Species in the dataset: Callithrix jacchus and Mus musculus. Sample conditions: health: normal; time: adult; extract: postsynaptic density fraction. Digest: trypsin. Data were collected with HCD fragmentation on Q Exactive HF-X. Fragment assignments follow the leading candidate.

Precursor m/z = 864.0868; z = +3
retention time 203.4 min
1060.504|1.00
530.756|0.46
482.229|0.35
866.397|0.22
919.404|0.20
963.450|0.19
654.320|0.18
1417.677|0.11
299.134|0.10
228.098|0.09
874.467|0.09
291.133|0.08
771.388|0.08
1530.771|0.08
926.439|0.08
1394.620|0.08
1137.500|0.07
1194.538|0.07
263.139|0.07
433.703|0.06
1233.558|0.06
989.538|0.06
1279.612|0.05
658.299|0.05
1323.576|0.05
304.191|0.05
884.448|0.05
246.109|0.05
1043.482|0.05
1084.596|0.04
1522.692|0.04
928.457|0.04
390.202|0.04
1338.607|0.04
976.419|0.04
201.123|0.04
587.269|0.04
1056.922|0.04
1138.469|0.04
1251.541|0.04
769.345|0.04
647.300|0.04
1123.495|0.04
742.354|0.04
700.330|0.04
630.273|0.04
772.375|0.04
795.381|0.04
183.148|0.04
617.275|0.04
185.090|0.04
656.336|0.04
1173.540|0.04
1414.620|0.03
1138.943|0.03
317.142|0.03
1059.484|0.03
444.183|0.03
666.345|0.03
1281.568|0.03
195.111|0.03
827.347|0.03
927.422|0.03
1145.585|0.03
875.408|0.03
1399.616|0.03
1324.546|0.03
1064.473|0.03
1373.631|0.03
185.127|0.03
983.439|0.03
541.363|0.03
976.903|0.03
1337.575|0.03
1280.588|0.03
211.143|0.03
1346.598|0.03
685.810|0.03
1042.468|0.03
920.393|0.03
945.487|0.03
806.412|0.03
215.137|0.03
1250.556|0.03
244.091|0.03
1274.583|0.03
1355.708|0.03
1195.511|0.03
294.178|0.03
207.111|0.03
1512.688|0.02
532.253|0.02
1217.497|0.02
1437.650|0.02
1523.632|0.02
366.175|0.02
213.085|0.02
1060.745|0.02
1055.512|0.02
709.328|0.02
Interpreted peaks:
183.148 IP-28 internal
185.090 PD-28 internal
185.127 LA internal
195.111 PP internal
211.143 IP internal
213.085 PD internal
244.091 b3-18
433.703 y8(2+)
482.229 y9(2+)
530.756 y10(2+)
630.273 b7-17
647.300 b7
654.320 y6
700.330 b14-18(2+)
769.345 y7
866.397 y8
875.408 b9
963.450 y9
1043.482 y10-17
1060.504 y10
1233.558 b12
1417.677 b14
1530.771 b15
Peptide candidates:
* SSSTGNLLDKDDLAIPPPDYGATSR - probable
Modifications: none
Formula: C110H176N30O42
Theoretical neutral mass: 2589.2558 Da
Matched intensity: 49%
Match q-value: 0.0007
Probably co-isolated: SASAYC[Carboxymethyl]NPSMQAEMHMEQSLYR, 3+, precursor 864.69. Ions: b3 246.109, b4 317.142, y7 926.439, y9 1194.538, y10 1323.576, y11 1394.620